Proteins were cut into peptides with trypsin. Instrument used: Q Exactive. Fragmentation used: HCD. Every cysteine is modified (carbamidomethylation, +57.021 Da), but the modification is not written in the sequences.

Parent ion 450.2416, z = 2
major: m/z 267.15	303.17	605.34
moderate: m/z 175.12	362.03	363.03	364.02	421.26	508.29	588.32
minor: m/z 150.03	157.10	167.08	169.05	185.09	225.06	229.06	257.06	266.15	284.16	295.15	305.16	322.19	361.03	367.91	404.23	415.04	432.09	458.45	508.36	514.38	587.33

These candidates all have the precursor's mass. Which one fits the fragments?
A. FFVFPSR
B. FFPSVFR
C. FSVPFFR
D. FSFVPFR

B = FFPSVFR. b and y ions matched: 4 for A, 7 for B, 2 for C and 2 for D.

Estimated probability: 0.99
Fragment matches:
mz,ion
605.34,y5
267.15,a2
303.17,y5(2+)
508.29,y4
421.26,y3
175.12,y1
588.32,y5-17
185.09,int PS
305.16,y2-17
587.33,y5-18
157.10,int PS-28
266.15,int PSV-18
295.15,b2
322.19,y2
284.16,int PSV
404.23,y3-17
167.08,int PS-18